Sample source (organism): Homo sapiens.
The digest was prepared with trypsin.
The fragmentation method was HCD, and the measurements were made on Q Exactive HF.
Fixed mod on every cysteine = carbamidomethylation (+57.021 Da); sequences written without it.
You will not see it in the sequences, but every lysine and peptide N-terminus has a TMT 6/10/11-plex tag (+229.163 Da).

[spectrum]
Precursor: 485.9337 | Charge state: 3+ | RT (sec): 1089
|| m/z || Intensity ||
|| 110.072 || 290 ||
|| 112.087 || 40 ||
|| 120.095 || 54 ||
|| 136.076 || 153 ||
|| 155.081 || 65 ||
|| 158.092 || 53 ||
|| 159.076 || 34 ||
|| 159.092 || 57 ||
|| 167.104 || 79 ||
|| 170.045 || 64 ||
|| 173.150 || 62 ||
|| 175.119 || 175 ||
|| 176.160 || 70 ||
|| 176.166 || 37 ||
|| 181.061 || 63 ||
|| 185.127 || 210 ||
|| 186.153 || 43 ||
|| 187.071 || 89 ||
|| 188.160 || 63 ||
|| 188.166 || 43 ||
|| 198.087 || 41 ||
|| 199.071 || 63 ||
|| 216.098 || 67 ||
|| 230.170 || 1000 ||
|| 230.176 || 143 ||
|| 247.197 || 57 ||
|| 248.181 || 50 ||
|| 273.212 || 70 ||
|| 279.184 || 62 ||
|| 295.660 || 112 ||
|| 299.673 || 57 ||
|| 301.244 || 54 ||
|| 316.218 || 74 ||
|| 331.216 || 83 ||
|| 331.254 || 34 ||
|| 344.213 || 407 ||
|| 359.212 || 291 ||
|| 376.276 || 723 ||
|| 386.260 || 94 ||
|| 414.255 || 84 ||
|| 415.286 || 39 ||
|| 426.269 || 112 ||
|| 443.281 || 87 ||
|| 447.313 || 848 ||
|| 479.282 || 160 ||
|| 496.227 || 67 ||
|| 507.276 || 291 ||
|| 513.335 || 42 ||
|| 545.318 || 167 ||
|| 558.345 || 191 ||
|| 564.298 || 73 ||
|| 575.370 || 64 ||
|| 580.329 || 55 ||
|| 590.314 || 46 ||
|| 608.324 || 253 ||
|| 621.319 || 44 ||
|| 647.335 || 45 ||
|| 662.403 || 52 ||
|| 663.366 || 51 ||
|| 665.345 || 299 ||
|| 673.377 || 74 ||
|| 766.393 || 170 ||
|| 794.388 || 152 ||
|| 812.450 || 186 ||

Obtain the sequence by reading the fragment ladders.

The 3+ precursor at m/z 485.9337 corresponds to a neutral mass of 1454.779 Da.

y-ion ladder, read starting at the C-terminus, from H2O plus a proton (19.018):
y1 376.276: +357.258 = K(+229.16)
y2 447.313: +71.037 = A
y3 575.370: +128.057 = Q
y4 662.403: +87.033 = S
Between the last y ion and the whole peptide (MH+): 793.38 = an unassigned stretch

Reading the b ions from the N-terminus, with a proton (1.007) as the start:
b1 344.213: +343.206 = N with the terminal +229.16
b2 507.276: +163.063 = Y
b3 608.324: +101.048 = T
b4 665.345: +57.021 = G
b5 794.388: +129.043 = E

Peptide: NYTGESQAK | calculated mass: 1454.777 Da.

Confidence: 99%
Labelled peaks: 136.076: Y immonium; 159.076: int. TG; 187.071: int. GE; 198.087: int. SQ-H2O; 216.098: int. SQ; 230.170: intact tag; 316.218: a1+; 344.213: b1+; 376.276: y1+; 447.313: y2+; 479.282: a2+; 507.276: b2+; 558.345: y3-NH3+; 575.370: y3+; 580.329: a3+; 590.314: b3-H2O+; 608.324: b3+; 647.335: b4-H2O+; 662.403: y4+; 665.345: b4+; 766.393: a5+; 794.388: b5+